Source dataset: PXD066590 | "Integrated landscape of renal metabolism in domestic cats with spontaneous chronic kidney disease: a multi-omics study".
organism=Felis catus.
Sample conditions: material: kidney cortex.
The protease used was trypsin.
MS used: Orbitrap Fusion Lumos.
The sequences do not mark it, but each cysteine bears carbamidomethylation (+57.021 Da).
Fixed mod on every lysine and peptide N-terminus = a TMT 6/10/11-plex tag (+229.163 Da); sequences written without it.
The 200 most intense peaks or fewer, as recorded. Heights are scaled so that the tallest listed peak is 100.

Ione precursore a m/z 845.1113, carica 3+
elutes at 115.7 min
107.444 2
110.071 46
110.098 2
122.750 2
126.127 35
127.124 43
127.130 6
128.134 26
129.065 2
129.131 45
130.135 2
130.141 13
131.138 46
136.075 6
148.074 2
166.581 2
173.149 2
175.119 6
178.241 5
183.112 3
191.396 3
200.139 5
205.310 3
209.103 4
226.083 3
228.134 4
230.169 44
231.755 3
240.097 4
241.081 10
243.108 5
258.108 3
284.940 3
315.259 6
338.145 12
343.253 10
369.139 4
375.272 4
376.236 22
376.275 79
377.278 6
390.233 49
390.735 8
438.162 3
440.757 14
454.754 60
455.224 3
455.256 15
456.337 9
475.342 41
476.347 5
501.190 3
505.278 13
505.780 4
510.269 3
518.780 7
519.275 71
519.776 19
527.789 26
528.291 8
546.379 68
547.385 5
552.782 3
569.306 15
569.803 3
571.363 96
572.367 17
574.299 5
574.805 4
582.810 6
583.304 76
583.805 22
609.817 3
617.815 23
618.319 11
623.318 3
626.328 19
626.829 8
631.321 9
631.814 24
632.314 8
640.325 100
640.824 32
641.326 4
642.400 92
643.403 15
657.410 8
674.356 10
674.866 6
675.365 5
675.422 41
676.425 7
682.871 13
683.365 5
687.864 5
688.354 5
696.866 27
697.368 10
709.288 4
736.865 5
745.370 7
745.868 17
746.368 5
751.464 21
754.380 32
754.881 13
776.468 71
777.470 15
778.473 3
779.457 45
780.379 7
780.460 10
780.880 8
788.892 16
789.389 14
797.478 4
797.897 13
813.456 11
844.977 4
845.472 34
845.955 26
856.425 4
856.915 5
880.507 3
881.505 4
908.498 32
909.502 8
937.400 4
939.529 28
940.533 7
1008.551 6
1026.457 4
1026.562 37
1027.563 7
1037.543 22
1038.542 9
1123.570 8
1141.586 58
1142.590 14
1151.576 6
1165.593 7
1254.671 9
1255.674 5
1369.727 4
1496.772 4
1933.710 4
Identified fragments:
110.071 imm H
126.127 reporter
127.124 reporter
127.130 reporter
128.134 reporter
129.131 reporter
130.135 reporter
130.141 reporter
131.138 reporter
136.075 imm Y
200.139 internal NI-CO
209.103 internal AH
228.134 internal NI
230.169 cleaved tag
240.097 internal EQ-H2O
243.108 internal QN
258.108 internal EQ
315.259 a1
338.145 internal AHE
343.253 b1
376.275 y1
377.278 y1 isotope
390.233 b5^2
390.735 b5^2 isotope
454.754 b6^2
455.256 b6^2 isotope
456.337 b2
475.342 y2
476.347 y2 isotope
501.190 internal EEQN
510.269 b7-H2O^2
519.275 b7^2
519.776 b7^2 isotope
546.379 y3
547.385 y3 isotope
571.363 b3
572.367 b3 isotope
574.299 b8-H2O^2
574.805 b8-H2O^2 isotope
583.304 b8^2
583.805 b8^2 isotope
631.321 b9-H2O^2
631.814 b9-NH3^2
632.314 b9-NH3^2 isotope
640.325 b9^2
640.824 b9^2 isotope
641.326 b9^2 2nd isotope
642.400 b4
643.403 b4 isotope
657.410 y4-H2O
675.422 y4
676.425 y4 isotope
687.864 b10-H2O^2
688.354 b10-NH3^2
696.866 b10^2
697.368 b10^2 isotope
745.370 b11-H2O^2
745.868 b11-NH3^2
746.368 b11-NH3^2 isotope
751.464 a5
754.380 b11^2
754.881 b11^2 isotope
776.468 y5
777.470 y5 isotope
778.473 y5 2nd isotope
779.457 b5
780.460 b5 isotope
788.892 b12-H2O^2
789.389 b12-H2O^2 isotope
797.897 b12^2
880.507 a6
908.498 b6
909.502 b6 isotope
939.529 y6
940.533 y6 isotope
1008.551 y7-H2O
1026.562 y7
1027.563 y7 isotope
1037.543 b7
1038.542 b7 isotope
1123.570 y8-H2O
1141.586 y8
1142.590 y8 isotope
1165.593 b8
1254.671 y9
1255.674 y9 isotope
1496.772 y11
Sequences that fit:
  LLDAHEEQNIDSYTEAVK 99%
Mods: only the fixed ones; Molecular formula: C105[13C]8H179N25[15N]2O38; Backbone bonds with an ion: 17 of 17; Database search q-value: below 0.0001; Protein: NSF attachment protein alpha (NAPA, A0ABI8AB29); Protein positions: 257-274